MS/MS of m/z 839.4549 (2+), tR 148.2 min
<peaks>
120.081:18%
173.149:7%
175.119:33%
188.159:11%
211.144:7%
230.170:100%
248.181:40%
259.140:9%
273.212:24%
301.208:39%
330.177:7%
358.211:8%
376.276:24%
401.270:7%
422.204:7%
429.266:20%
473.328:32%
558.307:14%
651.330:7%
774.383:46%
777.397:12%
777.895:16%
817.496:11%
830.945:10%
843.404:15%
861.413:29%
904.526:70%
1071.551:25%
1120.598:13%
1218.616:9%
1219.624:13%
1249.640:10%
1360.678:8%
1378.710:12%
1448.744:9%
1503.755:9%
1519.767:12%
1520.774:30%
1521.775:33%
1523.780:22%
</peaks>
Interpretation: (tmt)-AQETDSPLFLATR
Probability: 0.99
Could also be: none in contention
Modified residues: a TMT 6/10/11-plex tag on the N-terminus
Calculated monoisotopic mass: 1676.8936 Da
Matched intensity: 66%
Fragment ions:
<peaks>
120.081:18% (immonium F)
173.149:7% (n/a)
175.119:33% (y1)
188.159:11% (n/a)
211.144:7% (int. PL)
230.170:100% (tag ion)
248.181:40% (n/a)
259.140:9% (y2-NH3)
273.212:24% (a1)
301.208:39% (b1)
330.177:7% (y3-NH3)
358.211:8% (int. PLF)
376.276:24% (n/a)
401.270:7% (a2)
422.204:7% (n/a)
429.266:20% (b2)
473.328:32% (n/a)
558.307:14% (b3)
651.330:7% (n/a)
774.383:46% (b5)
777.397:12% (n/a)
777.895:16% (n/a)
817.496:11% (y7)
830.945:10% (parent-NH3^2+)
843.404:15% (b6-H2O)
861.413:29% (b6)
904.526:70% (y8)
1071.551:25% (b8)
1120.598:13% (y10)
1218.616:9% (b9)
1219.624:13% (b9 13C)
1249.640:10% (y11)
1360.678:8% (y12-NH3)
1378.710:12% (n/a)
1448.744:9% (n/a)
1503.755:9% (n/a)
1519.767:12% (n/a)
1520.774:30% (n/a)
1521.775:33% (n/a)
1523.780:22% (n/a)
</peaks>

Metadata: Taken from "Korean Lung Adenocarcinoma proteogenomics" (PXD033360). Species of origin: Homo sapiens. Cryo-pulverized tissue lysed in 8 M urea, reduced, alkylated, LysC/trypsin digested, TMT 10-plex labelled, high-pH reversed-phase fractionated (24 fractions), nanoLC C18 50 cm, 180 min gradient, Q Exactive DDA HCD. Sample details: material: lung tissue; clinical group: never-smoker lung adenocarcinoma without EGFR or ALK alteration; extract: tryptic peptides, high-pH reversed-phase fraction, global proteome; fraction: 10. For digestion, trypsin was used. The mass spectrometer used was Q Exactive, with HCD as the fragmentation method.